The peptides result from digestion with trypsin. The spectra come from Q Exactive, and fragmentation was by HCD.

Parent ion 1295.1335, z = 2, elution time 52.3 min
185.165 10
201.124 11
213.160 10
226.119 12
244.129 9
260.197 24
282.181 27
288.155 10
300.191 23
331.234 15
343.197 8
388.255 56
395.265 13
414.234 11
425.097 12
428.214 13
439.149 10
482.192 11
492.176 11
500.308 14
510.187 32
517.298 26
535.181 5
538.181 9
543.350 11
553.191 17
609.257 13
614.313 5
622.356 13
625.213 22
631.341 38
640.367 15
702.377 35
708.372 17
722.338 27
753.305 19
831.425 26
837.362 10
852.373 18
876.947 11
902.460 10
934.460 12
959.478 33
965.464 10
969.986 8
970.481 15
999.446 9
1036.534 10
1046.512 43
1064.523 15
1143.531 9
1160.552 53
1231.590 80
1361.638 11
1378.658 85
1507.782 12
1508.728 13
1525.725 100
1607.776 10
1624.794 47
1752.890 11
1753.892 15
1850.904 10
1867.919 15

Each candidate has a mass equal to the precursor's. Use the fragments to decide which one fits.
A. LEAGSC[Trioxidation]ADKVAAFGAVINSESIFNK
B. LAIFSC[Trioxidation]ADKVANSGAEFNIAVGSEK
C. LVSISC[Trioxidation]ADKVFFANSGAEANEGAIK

C, namely LVSISC[Trioxidation]ADKVFFANSGAEANEGAIK. b and y ions matched in the spectrum: 0 for A, 0 for B and 27 for C.

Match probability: 90%
Assignments:
  185.165 a2
  201.124 int. SI
  213.160 b2
  244.129 int. DK
  260.197 y2
  282.181 b3-H2O
  288.155 int. SIS
  300.191 b3
  331.234 y3
  343.197 int. DKV
  388.255 y4
  395.265 b4-H2O
  414.234 int. ADKV
  425.097 int. SC[Trioxidation]AD
  439.149 int. SISC[Trioxidation]
  500.308 b5
  517.298 y5
  614.313 y6-NH3
  631.341 y6
  702.377 y7
  722.338 b7
  831.425 y8
  837.362 b8
  876.947 y17 2+
  902.460 y9
  934.460 y18 2+
  959.478 y10
  965.464 b9
  969.986 y19 2+
  970.481 y19 2+ isotope
  1036.534 a10
  1046.512 y11
  1064.523 b10
  1143.531 y12-NH3
  1160.552 y12
  1231.590 y13
  1361.638 y14-NH3
  1378.658 y14
  1525.725 y15
  1607.776 y16-NH3
  1624.794 y16
  1752.890 y17
  1753.892 y17 isotope
  1850.904 y18-NH3
  1867.919 y18